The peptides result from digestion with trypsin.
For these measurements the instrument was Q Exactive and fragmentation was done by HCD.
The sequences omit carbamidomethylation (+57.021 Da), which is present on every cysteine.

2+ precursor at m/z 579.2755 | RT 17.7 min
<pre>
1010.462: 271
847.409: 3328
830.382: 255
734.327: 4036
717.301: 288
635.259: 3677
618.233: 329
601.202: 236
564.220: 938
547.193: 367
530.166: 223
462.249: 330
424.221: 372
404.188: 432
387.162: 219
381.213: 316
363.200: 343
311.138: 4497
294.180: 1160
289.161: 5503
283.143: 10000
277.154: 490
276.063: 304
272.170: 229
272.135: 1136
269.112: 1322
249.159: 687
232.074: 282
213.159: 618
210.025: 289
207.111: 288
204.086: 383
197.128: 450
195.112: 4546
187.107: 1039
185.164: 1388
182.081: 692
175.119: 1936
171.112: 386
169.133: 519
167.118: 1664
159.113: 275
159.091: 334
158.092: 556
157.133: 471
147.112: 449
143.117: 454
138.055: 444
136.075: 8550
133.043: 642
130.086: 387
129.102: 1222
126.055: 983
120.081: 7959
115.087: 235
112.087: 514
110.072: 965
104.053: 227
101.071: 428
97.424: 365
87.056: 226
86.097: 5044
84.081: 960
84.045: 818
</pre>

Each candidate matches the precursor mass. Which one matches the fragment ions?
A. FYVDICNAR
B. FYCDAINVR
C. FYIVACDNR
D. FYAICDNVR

C
Series b and y, matched ions: 4 for A, 4 for B, 10 for C and 4 for D.

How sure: 99%
Fragment annotation: y1 at 175.119 | y2 at 289.161 | y3 at 404.188 | y4 at 564.220 | y5 at 635.259 | y6 at 734.327 | y7 at 847.409 | y8 at 1010.462 | b2 at 311.138 | b3 at 424.221 | y1-NH3 at 158.092 | y2-NH3 at 272.135 | y3-NH3 at 387.162 | y4-NH3 at 547.193 | y5-NH3 at 618.233 | y6-NH3 at 717.301 | y7-NH3 at 830.382 | a2 at 283.143 | int. VA-CO at 143.117 | int. VA at 171.112 | int. IV-CO at 185.164 | int. IV at 213.159 | int. AC at 232.074 | int. YI-CO at 249.159 | int. CD at 276.063 | int. YI at 277.154 | imm. L/I at 86.097 | imm. N at 87.056 | imm. R-NH3 at 112.087 | imm. F at 120.081 | imm. C(cam) at 133.043 | imm. Y at 136.075